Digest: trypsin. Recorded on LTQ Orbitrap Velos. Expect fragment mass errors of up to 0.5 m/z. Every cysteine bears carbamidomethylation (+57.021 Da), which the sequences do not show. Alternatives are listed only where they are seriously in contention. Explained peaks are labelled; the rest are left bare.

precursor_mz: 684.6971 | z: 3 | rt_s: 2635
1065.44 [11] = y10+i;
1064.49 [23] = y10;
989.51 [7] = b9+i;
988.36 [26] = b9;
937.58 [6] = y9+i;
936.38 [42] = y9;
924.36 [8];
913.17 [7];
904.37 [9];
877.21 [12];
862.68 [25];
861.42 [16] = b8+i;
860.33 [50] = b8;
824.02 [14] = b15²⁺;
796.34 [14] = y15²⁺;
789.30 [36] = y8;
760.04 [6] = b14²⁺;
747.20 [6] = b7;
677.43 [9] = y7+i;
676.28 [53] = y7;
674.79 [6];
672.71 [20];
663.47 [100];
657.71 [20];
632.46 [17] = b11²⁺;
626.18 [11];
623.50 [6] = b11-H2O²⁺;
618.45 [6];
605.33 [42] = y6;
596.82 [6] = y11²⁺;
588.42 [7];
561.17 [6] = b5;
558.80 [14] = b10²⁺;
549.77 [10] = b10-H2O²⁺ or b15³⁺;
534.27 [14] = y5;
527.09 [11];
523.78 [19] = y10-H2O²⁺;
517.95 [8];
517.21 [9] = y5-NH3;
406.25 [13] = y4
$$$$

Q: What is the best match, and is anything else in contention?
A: RGM[+15.9949]TVEGLKQFIAAQGSSR
Reliability: confident, 99%

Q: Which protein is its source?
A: Bifunctional glutamate/proline--tRNA ligase (EPRS1, P07814), residues 464 to 482.

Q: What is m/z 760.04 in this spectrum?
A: At m/z 760.04 the ion is b14²⁺, which denotes the first 14 residues (RGMTVEGLKQFIAA), charge 2+.